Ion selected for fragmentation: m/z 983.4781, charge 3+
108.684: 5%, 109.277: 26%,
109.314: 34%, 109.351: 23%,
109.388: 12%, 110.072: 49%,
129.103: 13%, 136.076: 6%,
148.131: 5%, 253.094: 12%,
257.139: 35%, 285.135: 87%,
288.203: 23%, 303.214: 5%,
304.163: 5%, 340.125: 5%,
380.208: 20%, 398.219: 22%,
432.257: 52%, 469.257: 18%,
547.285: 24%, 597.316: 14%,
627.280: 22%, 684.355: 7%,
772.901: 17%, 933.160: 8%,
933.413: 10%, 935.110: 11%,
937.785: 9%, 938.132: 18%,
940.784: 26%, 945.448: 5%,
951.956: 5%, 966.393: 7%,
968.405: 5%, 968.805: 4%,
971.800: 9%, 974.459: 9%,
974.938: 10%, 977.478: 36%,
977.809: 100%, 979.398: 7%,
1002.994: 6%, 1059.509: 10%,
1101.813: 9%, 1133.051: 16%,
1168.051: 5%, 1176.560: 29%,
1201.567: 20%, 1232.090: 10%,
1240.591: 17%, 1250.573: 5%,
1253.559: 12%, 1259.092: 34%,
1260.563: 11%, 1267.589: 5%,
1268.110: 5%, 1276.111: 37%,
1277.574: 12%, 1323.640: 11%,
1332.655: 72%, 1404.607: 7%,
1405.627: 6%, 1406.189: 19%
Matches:
1) HFLAQSFNTNEDTAEKLRSPDDERK, probability 0.99
PTMs: none
Theoretical neutral mass: 2947.4060 Da
Precursor mass error: +2.2 ppm
Intensity explained: 69%
Backbone bonds with an ion: 13 of 24
Stretches of unproven order: N10-D12, T13-D21, R24-K25
Peaks accounted for: y2 = 303.214, y3 = 432.257, y4 = 547.285, y13^2 = 772.901, y16^2 = 951.956, y18^2 = 1059.509, y19^2 = 1133.051, y20^2 = 1176.560, y21^2 = 1240.591, y22^2 = 1276.111, y23^2 = 1332.655, y24^2 = 1406.189, y24^3 = 937.785, b2 = 285.135, b3 = 398.219, b4 = 469.257, b5 = 597.316, b6 = 684.355, b8 = 945.448, b12 = 1404.607, b21^2 = 1201.567, b22^2 = 1259.092, y1-H2O = 129.103, y20-NH3^2 = 1168.051, y21-NH3^2 = 1232.090, y22-NH3^2 = 1267.589, y23-H2O^2 = 1323.640, b3-H2O = 380.208, b22-NH3^2 = 1250.573, a2 = 257.139, prec-H2O^3 = 977.478, prec-NH3^3 = 977.809, immonium H = 110.072

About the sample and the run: Sample details: material: tempeh; extract: SDS lysate, S-Trap tryptic peptides. Proteins were subjected to digestion with trypsin. MS2 spectra: HCD, acquired on Orbitrap Exploris 480.